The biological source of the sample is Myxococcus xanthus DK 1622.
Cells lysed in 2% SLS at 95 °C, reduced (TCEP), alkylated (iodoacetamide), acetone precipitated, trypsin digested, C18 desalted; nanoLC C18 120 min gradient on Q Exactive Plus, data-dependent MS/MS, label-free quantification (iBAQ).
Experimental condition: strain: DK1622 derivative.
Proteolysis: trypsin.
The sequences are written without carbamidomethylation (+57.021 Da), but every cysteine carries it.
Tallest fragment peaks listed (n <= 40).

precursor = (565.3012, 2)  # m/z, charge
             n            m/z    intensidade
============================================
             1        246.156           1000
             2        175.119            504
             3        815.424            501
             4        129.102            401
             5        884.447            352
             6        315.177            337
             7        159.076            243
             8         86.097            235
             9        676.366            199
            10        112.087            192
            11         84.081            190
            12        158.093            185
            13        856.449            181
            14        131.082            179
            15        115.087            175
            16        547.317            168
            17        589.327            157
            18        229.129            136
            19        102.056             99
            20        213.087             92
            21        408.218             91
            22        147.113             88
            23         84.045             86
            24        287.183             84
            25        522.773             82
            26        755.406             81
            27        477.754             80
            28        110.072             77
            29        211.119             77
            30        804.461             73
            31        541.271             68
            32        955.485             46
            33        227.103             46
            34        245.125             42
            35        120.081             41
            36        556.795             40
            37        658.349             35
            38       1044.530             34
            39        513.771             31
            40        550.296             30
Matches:
- SARPELTEAR	secure
Chemical formula: C46H80N16O17; Mass error: -0.8 ppm; Residues whose order the peaks leave open: S1-A2, P4-E5, L6-T7
Assigned peaks:
ion	m/z
y_1 +R	175.12
y_2 +A	246.16
y_5 +LTE	589.33
y_7 +PE	815.42
y_7(2+)	408.22
b_2 +SA	159.08
b_3 +R	315.18
b_5 +PE	541.27
b_7 +LT	755.41
b_8 +E	884.45
b_9 +A	955.49
y_1-NH3	158.09
y_2-NH3	229.13
y_8-NH3(2+)	477.75
a_2	131.08
a_3	287.18
a_8	856.45
int(PE)	227.10
Imm-E-H2O	84.05
Imm-L/I	86.10
Imm-E	102.06
Imm-R-NH3	112.09